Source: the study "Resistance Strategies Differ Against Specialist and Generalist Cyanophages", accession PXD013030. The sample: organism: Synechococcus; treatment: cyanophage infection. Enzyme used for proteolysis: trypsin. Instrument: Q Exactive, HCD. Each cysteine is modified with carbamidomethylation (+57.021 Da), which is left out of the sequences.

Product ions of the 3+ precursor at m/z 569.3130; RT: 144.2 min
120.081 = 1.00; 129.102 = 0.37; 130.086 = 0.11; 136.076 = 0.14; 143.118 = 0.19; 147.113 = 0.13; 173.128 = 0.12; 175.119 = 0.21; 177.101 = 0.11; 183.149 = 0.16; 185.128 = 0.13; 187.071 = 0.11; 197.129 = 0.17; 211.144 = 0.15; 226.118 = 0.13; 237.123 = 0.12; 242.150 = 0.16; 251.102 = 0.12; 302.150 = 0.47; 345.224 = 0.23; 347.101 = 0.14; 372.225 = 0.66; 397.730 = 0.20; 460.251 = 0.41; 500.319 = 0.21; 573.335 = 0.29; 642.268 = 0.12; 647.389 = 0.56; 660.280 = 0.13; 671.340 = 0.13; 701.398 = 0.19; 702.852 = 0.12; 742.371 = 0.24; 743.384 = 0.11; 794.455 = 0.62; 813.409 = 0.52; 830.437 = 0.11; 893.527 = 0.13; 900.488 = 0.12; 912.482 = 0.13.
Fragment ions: {"y(1) +K": 147.113, "y(3) +PQ": 372.225, "y(4) +K": 500.319, "y(5) +F": 647.389, "y(6) +F": 794.455, "y(6)++": 397.730, "y(7) +V": 893.527, "b(2) +AD": 187.071, "b(6)": 671.340, "b(7) +A": 742.371, "b(8) +A": 813.409, "b(9) +V": 912.482, "y(1)-H2O": 129.102, "y(1)-NH3": 130.086, "y(4)-NH3++": 242.150, "int LA": 185.128, "int PQ": 226.118, "F immonium": 120.081}
Top candidate: ADQKDLAAVFFKPQK, 0.99
Error: -1.6 ppm; Precursor neutral mass: 1704.917 Da; Residues the ladder does not order: A1-D2, Q3-L6, P13-Q14